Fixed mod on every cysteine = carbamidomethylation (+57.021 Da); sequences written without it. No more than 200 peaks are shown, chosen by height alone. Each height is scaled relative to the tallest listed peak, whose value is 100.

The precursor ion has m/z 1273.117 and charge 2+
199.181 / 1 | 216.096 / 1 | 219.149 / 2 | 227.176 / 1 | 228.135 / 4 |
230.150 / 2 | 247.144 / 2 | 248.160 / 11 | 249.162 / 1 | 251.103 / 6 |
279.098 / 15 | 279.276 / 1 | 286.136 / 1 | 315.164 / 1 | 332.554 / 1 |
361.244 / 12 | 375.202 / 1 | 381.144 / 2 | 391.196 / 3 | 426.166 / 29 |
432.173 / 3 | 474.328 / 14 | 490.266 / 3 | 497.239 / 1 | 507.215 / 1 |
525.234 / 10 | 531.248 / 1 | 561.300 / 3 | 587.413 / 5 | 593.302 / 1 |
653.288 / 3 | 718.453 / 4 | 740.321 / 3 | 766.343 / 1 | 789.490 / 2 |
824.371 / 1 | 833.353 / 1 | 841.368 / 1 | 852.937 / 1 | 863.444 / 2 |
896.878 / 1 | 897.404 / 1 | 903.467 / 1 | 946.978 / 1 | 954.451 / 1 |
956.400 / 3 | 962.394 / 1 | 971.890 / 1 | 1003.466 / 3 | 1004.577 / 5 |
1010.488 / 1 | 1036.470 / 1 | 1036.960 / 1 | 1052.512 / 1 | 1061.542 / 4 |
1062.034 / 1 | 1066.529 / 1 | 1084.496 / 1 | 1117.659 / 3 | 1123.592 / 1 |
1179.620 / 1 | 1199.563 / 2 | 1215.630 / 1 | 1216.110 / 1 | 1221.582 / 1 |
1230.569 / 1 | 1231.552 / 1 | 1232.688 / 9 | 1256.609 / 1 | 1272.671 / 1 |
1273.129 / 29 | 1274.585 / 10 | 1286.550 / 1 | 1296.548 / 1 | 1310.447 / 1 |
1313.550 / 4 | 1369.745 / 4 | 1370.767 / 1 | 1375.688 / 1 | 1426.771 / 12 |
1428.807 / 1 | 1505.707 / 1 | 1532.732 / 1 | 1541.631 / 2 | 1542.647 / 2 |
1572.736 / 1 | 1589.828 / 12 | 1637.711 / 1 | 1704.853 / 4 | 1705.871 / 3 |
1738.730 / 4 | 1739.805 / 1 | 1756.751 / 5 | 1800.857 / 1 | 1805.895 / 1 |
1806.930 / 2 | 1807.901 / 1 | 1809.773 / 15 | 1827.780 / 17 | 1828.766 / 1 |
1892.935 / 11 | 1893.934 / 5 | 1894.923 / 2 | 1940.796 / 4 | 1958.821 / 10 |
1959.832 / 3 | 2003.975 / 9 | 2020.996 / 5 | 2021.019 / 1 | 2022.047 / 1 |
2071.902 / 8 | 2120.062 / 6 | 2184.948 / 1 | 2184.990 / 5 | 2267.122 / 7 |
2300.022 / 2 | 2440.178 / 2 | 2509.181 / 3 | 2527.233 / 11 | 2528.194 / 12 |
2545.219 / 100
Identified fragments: y2 248.160, y3 361.244, y4 474.328, y5 587.413, y6 718.453, y7 789.490, y9 1004.577, y10 1117.659, y11 1232.688, y12 1369.745, y13 1426.771, y14 1589.828, y15 1704.853, y15^2 852.937, y16 1805.895, y16^2 903.467, y17 1892.935, y17^2 946.978, y18 2020.996, y19 2120.062, y20 2267.122, b2 279.098, b3 426.166, b4 525.234, b5 653.288, b6 740.321, b7 841.368, b8 956.400, b11 1313.550, b13 1541.631, b15 1756.751, b16 1827.780, b17 1958.821, b18 2071.902, b18^2 1036.470, b19 2184.990, y2-H2O 230.150, y18-NH3 2003.975, b4-H2O 507.215, b15-H2O 1738.730, b16-H2O 1809.773, b17-H2O 1940.796, b19-NH3^2 1084.496, a2 251.103, a4 497.239, precursor 2545.219, IL-CO internal 199.181, QS internal 216.096, FV-CO internal 219.149, IL internal 227.176, VQ internal 228.135, FV internal 247.144, VQS internal 315.164, FVQ internal 375.202, QSTD internal 432.173, y2 13C 249.162, b13 13C 1542.647, y17 13C 1893.934, y17 13C2 1894.923, b17 13C 1959.832
Best candidate: DYFVQSTDYGHDLNTAMILLTK (confident)
Elemental formula: C114H173N27O37S
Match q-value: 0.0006
Protein: Spectrin beta chain (NEMVEDRAFT_v1g165235, A7S1C0)
Residues: 631-652
Observed mass: 2544.219 Da
Residues the ladder does not order: D1-Y2, N14-T15, T21-K22

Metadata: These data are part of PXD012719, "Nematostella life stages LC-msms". This one is from Nematostella vectensis. The peptides come from proteins digested with trypsin. Measured on Q Exactive. Where isotope peaks gave a fragment's charge, it was converted to its singly charged m/z.